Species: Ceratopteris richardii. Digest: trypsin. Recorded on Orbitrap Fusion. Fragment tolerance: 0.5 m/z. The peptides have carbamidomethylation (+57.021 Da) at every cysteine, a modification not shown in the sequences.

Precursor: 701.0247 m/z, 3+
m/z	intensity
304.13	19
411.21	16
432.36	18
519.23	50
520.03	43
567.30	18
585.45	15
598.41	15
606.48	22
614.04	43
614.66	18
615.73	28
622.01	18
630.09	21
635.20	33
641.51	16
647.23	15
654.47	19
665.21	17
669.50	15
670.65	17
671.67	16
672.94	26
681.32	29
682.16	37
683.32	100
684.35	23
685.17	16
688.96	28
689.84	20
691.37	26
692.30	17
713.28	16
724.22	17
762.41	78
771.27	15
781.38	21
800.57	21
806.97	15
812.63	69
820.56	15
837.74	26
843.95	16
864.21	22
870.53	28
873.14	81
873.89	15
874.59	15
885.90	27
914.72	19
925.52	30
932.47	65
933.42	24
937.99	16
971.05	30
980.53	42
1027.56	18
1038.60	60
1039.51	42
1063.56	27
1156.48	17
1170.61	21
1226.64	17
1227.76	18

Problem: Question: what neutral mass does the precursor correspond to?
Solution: Multiplying (m/z − 1.00728) by 3 gives a neutral mass of 2100.052 Da.

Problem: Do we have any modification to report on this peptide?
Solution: No modification to report.

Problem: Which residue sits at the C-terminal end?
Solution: Arginine, written R.

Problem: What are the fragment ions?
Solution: y2 304.13, y3 432.36, y4 519.23, y5 647.23, y6 762.41, y8 932.47, y9 1063.56, y15²⁺ 837.74, y16²⁺ 873.14, b8 713.28, b10 925.52, b11 1038.60, b12²⁺ 585.45, b13 1226.64, b13²⁺ 614.04, b14²⁺ 670.65, y8 isotope 933.42, b11 isotope 1039.51

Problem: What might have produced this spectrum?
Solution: AADVADAVVLIMGLDQSQER
Confidence: 99%

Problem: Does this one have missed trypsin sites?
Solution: Zero missed sites.

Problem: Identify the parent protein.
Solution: Fibronectin type III-like domain-containing protein (KP509_31G017600, A0A8T2QXR9), residues 488 to 507.

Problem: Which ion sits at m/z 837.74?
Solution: The signal at m/z 837.74 corresponds to y15²⁺, namely the last 15 residues (DAVVLIMGLDQSQER), charge 2+.